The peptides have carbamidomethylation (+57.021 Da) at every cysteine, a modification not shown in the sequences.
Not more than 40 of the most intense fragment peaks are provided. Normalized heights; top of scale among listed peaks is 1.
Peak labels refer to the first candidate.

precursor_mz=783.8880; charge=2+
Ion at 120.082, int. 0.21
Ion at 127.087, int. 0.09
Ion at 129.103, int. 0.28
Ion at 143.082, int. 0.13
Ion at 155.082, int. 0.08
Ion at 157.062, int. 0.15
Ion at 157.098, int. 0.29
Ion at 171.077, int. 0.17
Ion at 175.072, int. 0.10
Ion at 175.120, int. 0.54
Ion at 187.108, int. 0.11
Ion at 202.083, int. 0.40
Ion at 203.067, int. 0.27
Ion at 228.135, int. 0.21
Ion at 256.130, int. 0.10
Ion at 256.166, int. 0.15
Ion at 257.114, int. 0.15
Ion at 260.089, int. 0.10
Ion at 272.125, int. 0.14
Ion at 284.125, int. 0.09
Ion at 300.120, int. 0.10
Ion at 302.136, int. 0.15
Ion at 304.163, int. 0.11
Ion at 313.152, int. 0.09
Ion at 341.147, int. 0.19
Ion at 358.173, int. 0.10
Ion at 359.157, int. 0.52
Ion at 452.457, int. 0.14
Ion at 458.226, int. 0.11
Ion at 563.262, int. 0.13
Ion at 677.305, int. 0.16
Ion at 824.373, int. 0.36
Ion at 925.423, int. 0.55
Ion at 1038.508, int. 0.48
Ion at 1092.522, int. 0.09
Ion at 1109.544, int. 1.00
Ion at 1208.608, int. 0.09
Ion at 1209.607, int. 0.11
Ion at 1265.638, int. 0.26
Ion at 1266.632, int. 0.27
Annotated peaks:
175.12,y1
304.16,y2
563.26,y4
677.31,y5
824.37,y6
925.42,y7
1038.51,y8
1109.54,y9
1208.61,y10
1265.64,y11
203.07,b2
302.14,b3
359.16,b4
458.23,b5
1092.52,y9-NH3
284.13,b3-H2O
341.15,b4-H2O
175.07,a2
129.10,internal VG-CO
157.10,internal VG
228.14,internal GVA
256.17,internal VGV
272.13,internal N(+0.98)VG
120.08,immonium F
1209.61,y10 M+1
1266.63,y11 M+1
Proposed sequence: SN(+0.98)VGVALTFNCVER
Reliability: strong, 95%
Modifications: deamidation on N2
Formula: C66H107N19O23S
Calculated monoisotopic mass: 1565.7508 Da
Share of listed intensity explained: 78%
Bond coverage: 11 of 13
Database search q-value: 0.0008
Source protein: Cartilage intermediate layer protein 1 (CILP, O75339)
Location: 1109-1122
Observed mass: 1565.761 Da

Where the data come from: Organism: Homo sapiens. Conditions of this sample: material: articular cartilage; extract: superficial zone. Peptides were produced with trypsin as the protease. Tandem mass spectra were obtained on Q Exactive.